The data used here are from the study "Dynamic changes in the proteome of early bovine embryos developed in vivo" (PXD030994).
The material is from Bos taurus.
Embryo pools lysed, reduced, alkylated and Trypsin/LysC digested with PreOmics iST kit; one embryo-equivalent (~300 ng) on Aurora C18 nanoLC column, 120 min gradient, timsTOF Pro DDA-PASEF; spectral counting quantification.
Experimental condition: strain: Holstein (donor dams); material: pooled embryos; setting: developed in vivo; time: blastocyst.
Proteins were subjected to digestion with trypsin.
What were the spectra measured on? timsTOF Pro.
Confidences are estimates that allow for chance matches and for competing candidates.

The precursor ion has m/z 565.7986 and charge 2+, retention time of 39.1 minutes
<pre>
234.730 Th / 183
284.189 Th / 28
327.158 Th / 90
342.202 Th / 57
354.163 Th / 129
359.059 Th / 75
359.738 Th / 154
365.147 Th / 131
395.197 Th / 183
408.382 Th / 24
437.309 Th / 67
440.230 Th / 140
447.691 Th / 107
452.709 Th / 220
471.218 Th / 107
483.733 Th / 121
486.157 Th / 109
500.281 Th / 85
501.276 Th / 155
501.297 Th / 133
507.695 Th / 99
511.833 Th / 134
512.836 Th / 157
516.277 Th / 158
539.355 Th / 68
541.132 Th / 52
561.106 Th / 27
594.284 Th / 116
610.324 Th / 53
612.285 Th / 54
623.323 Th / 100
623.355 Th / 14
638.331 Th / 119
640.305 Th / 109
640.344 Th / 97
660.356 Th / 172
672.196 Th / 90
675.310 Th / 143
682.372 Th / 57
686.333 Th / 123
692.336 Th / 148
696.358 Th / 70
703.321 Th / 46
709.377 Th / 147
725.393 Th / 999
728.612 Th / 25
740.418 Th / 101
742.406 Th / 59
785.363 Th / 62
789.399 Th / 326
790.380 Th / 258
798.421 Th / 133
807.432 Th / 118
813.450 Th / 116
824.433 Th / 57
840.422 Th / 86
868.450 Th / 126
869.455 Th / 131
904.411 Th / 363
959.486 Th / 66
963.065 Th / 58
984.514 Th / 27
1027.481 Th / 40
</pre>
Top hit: LLDPQEM[+15.9949]LR
Chance of being right: 90%
Chemical formula: C48H83N13O16S; Intensity explained: 34%; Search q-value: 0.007; Taxon: Bos taurus; Precursor neutral mass: 1129.583 Da; Order taken from the database: Q5-E6, M7-R9
Fragment annotation:
342.202 b3
395.197 y6++
452.709 y7++
500.281 y4-CH4SO
675.310 y5-NH3
692.336 y5
696.358 b6
725.393 y6-CH4SO
789.399 y6
840.422 y7-CH4SO
904.411 y7